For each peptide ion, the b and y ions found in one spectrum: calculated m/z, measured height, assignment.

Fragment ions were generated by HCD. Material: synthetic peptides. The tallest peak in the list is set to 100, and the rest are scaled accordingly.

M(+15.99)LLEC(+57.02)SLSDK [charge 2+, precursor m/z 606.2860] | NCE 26
m/z=147.113, rel_int=3, assignment=y1
m/z=261.127, rel_int=45, assignment=b2
m/z=262.140, rel_int=5, assignment=y2
m/z=349.172, rel_int=14, assignment=y3
m/z=374.211, rel_int=35, assignment=b3
m/z=419.684, rel_int=1, assignment=y7^2
m/z=462.256, rel_int=3, assignment=y4
m/z=476.226, rel_int=4, assignment=y8^2
m/z=503.253, rel_int=6, assignment=b4
m/z=549.288, rel_int=11, assignment=y5
m/z=663.284, rel_int=1, assignment=b5
m/z=709.319, rel_int=28, assignment=y6
m/z=750.316, rel_int=1, assignment=b6
m/z=838.361, rel_int=72, assignment=y7
m/z=863.400, rel_int=2, assignment=b7
m/z=950.432, rel_int=1, assignment=b8
m/z=951.445, rel_int=100, assignment=y8
m/z=1064.529, rel_int=11, assignment=y9

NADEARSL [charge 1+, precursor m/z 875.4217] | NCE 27
m/z=186.087, rel_int=6, assignment=b2
m/z=430.157, rel_int=13, assignment=b4
m/z=446.272, rel_int=51, assignment=y4
m/z=501.194, rel_int=11, assignment=b5
m/z=575.315, rel_int=100, assignment=y5
m/z=657.295, rel_int=38, assignment=b6
m/z=690.342, rel_int=8, assignment=y6
m/z=744.327, rel_int=8, assignment=b7

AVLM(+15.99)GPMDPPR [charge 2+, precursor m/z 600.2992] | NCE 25
m/z=171.113, rel_int=58, assignment=b2
m/z=175.119, rel_int=20, assignment=y1
m/z=369.224, rel_int=96, assignment=y3
m/z=458.704, rel_int=16, assignment=y8^2
m/z=515.246, rel_int=100, assignment=y9^2
m/z=769.366, rel_int=69, assignment=y7
m/z=831.374, rel_int=18, assignment=b8
m/z=916.402, rel_int=54, assignment=y8
m/z=1029.486, rel_int=55, assignment=y9

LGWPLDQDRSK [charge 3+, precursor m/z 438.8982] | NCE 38
m/z=147.113, rel_int=7, assignment=y1
m/z=171.113, rel_int=10, assignment=b2
m/z=234.145, rel_int=5, assignment=y2
m/z=317.169, rel_int=1, assignment=y5^2
m/z=357.192, rel_int=3, assignment=b3
m/z=374.683, rel_int=6, assignment=y6^2
m/z=390.246, rel_int=24, assignment=y3
m/z=431.225, rel_int=9, assignment=y7^2
m/z=454.245, rel_int=4, assignment=b4
m/z=479.751, rel_int=53, assignment=y8^2
m/z=633.331, rel_int=59, assignment=y5
m/z=748.358, rel_int=100, assignment=y6
m/z=861.442, rel_int=77, assignment=y7
m/z=958.495, rel_int=52, assignment=y8

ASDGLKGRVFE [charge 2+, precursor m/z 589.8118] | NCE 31
m/z=148.060, rel_int=4, assignment=y1
m/z=159.076, rel_int=8, assignment=b2
m/z=274.103, rel_int=1, assignment=b3
m/z=295.129, rel_int=7, assignment=y2
m/z=331.125, rel_int=4, assignment=b4
m/z=368.211, rel_int=6, assignment=y6^2
m/z=393.217, rel_int=4, assignment=b8^2
m/z=394.197, rel_int=1, assignment=y3
m/z=424.753, rel_int=4, assignment=y7^2
m/z=442.751, rel_int=4, assignment=b9^2
m/z=444.209, rel_int=4, assignment=b5
m/z=453.264, rel_int=57, assignment=y8^2
m/z=510.777, rel_int=100, assignment=y9^2
m/z=516.285, rel_int=12, assignment=b10^2
m/z=550.298, rel_int=3, assignment=y4
m/z=554.293, rel_int=48, assignment=y10^2
m/z=572.304, rel_int=8, assignment=b6
m/z=607.320, rel_int=35, assignment=y5
m/z=629.325, rel_int=1, assignment=b7
m/z=735.415, rel_int=22, assignment=y6
m/z=785.426, rel_int=1, assignment=b8
m/z=848.499, rel_int=5, assignment=y7
m/z=884.495, rel_int=1, assignment=b9
m/z=905.520, rel_int=5, assignment=y8
m/z=1020.547, rel_int=10, assignment=y9
m/z=1031.563, rel_int=1, assignment=b10
m/z=1107.579, rel_int=1, assignment=y10